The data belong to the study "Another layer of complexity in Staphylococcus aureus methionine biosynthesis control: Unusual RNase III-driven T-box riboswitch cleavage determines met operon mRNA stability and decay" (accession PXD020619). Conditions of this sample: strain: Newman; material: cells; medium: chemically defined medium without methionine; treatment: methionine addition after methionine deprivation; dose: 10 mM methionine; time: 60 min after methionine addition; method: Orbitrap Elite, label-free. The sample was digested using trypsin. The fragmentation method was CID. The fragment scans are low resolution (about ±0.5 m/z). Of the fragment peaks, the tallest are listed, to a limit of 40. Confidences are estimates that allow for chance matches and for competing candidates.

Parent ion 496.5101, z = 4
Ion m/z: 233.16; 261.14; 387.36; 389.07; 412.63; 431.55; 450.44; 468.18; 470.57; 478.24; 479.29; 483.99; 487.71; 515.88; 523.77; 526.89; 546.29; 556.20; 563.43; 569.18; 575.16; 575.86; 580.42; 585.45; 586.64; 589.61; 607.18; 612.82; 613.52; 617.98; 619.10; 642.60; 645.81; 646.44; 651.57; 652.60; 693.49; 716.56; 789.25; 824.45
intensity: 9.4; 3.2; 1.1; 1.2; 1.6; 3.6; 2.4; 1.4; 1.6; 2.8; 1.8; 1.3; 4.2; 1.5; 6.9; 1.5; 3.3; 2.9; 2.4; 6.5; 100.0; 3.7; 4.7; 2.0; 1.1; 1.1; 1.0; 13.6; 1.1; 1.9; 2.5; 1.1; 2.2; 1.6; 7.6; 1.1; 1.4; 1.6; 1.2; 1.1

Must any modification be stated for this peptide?
No, there is none to report.

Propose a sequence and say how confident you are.
FIGPHLEHLDMFGDKVK
Chance of being right: 0.99
Close rivals: nothing close

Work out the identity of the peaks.
546.29: y5; 478.24: y12 3+; 523.77: y13 3+; 556.20: y14 3+; 575.16: y15 3+; 612.82: y16 3+; 261.14: b2; 580.42: b10 2+; 645.81: b11 2+; 233.16: a2